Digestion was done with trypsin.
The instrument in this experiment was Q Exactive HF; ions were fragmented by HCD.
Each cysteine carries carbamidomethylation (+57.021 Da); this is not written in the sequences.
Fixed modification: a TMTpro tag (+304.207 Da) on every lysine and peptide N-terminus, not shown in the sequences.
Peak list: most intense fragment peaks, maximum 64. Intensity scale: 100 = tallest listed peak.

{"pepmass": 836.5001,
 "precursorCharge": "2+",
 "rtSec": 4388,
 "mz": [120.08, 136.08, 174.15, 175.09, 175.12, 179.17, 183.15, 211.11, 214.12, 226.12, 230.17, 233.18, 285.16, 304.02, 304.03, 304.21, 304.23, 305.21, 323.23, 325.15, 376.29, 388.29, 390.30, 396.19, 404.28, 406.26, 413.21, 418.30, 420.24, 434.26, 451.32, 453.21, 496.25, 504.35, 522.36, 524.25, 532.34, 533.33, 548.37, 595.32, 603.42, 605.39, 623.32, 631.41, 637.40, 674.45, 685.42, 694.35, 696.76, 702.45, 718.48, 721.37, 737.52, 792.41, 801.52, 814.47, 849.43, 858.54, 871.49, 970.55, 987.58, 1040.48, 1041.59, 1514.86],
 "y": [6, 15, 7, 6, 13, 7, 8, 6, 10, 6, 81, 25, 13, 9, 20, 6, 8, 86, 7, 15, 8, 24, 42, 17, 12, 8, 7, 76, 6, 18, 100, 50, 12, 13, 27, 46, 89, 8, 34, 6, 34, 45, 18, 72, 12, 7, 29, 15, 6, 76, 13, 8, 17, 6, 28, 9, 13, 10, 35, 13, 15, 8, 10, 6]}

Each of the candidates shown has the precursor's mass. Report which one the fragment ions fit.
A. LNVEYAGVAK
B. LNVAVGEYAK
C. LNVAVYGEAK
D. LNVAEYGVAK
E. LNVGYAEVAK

The answer is B.

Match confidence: 99%
Fragment matches: y1 at 451.32 | y2 at 522.36 | y3 at 685.42 | y4 at 814.47 | y5 at 871.49 | y6 at 970.55 | y7 at 1041.59 | b1 at 418.30 | b2 at 532.34 | b3 at 631.41 | b4 at 702.45 | b5 at 801.52 | b6 at 858.54 | b7 at 987.58 | a1 at 390.30 | a2 at 504.35 | a3 at 603.42 | a4 at 674.45 | int NV at 214.12 | int NVA at 285.16 | imm. Y at 136.08 | intact tag at 305.21